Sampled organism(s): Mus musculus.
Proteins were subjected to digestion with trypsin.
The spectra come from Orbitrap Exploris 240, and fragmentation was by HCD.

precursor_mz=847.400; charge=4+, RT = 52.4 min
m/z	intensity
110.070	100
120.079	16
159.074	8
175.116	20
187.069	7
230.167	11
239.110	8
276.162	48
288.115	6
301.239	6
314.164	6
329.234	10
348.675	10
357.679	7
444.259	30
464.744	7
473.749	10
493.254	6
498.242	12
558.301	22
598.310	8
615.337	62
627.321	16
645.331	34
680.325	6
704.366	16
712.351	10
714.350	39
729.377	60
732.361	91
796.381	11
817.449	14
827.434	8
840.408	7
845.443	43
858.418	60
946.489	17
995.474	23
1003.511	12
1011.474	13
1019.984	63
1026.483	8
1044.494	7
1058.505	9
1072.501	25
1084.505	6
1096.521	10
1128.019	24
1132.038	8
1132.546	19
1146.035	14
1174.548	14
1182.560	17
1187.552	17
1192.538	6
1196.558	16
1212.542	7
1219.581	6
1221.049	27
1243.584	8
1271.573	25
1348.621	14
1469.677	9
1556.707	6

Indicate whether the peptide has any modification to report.
Yes. To be listed: a TMT 6/10/11-plex tag on the N-terminus.

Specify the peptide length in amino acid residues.
Number of residues: 28.

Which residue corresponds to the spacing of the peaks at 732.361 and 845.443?
The match is leucine or isoleucine (L/I): gap 113.082, residue mass 113.084.

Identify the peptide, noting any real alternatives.
[+229.1629]-VDNSSLTGESEPQTRSPEFTHENPLETR (prob. 99%)

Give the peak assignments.
175.116: y1
276.162: y2
615.337: y5
729.377: y6
858.418: y7
995.474: y8
498.242: y8(2+)
1096.521: y9
1243.584: y10
1469.677: y12
1556.707: y13
1019.984: y17(2+)
680.325: y17(3+)
1084.505: y18(2+)
1128.019: y19(2+)
1192.538: y20(2+)
1221.049: y21(2+)
1271.573: y22(2+)
329.234: b1
444.259: b2
558.301: b3
645.331: b4
732.361: b5
845.443: b6
946.489: b7
1003.511: b8
1132.546: b9
1219.581: b10
1348.621: b11
1072.501: b18(2+)
1146.035: b19(2+)
1196.558: b20(2+)
598.310: y5-NH3
712.351: y6-NH3
840.408: y7-H2O
1011.474: y17-NH3(2+)
1212.542: y21-NH3(2+)
627.321: b4-H2O
714.350: b5-H2O
827.434: b6-H2O
1187.552: b20-H2O(2+)
301.239: a1
704.366: a5
817.449: a6
159.074: int TG
187.069: int GE
239.110: int TH
288.115: int TGE
110.070: immonium H
120.079: immonium F
230.167: cleaved tag

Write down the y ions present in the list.
y1, y2, y5, y6, y7, y8, y9, y10, y12, y13, y17, y18, y19, y20, y21 and y22.

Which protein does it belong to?
Sodium/potassium-transporting ATPase subunit alpha-2 (Atp1a2, Q6PIE5), residues 211 to 238.